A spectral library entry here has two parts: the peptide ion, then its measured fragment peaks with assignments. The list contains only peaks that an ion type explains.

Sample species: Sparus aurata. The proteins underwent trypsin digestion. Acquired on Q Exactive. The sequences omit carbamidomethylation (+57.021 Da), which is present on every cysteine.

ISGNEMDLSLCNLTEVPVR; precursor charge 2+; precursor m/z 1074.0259
175.119 23 y1
201.123 13 b2
371.239 92 y3
470.307 40 y4
747.297 21 b7
927.523 33 y8
1087.549 64 y9
1200.637 40 y10
1287.670 100 y11
1400.753 39 y12
1515.768 38 y13
How sure: very strong

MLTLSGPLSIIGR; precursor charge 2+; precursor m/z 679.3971
104.053 17 Imm-M
175.119 7 y1
187.144 28 internal-LT-CO
197.128 5 internal-LT-H2O
201.122 2 internal-LS
215.115 2 y2-NH3
215.139 15 internal-LT
217.137 68 a2
232.140 11 y2
242.113 2 internal-SGP
245.132 33 b2
284.160 4 internal-TLS-H2O
302.170 5 internal-TLS
318.184 2 a3
328.169 38 b3-H2O
328.197 3 y3-NH3
345.224 9 y3
346.179 29 b3
355.196 2 internal-LSGP
378.241 5 y7(2+)
441.255 3 b4-H2O
458.309 8 y4
545.340 13 y5
548.329 2 y11-H2O(2+)
658.421 4 y6
755.476 35 y7
812.498 65 y8
881.516 5 y9-H2O
899.530 100 y9
1012.614 28 y10
1095.647 2 y11-H2O
1113.662 35 y11
How sure: very strong

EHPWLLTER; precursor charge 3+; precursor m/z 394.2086
86.097 100 Imm-L/I
110.072 14 Imm-H
175.119 26 y1
249.098 22 b2-H2O
267.109 36 b2
304.162 9 y2
405.208 39 y3
518.293 23 y4
How sure: very strong